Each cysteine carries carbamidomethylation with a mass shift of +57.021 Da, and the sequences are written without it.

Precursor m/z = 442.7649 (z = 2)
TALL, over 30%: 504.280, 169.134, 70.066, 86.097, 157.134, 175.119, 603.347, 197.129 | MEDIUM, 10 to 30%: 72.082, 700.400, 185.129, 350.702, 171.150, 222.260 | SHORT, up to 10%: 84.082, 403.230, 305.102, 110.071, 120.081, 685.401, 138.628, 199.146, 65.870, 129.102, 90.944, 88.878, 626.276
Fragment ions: y1 = 175.119, y3 = 403.230, y4 = 504.280, y5 = 603.347, y6 = 700.400, y6^2 = 350.702, b2 = 185.129, a2 = 157.134, int. PV-28 = 169.134, int. PV = 197.129, imm. P = 70.066, imm. V = 72.082, imm. L/I = 86.097
Suggested sequence: LAPVTVER (confident, 99%)
Modified residues: none
Chemical formula: C39H69N11O12
Theoretical neutral mass: 883.5127 Da
Backbone bonds with an ion: 5 of 7
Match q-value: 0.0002
Protein match: AB hydrolase-1 domain-containing protein (SMACR_00027, A0A8S8ZHJ3)
Protein positions: 561-568
Species: Sordaria macrospora
Observed mass: 883.515 Da

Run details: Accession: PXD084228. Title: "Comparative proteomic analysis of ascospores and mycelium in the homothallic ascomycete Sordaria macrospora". The specimen is from Sordaria macrospora. Digestion was done with trypsin. MS instrument: Q Exactive HF | fragmentation: HCD.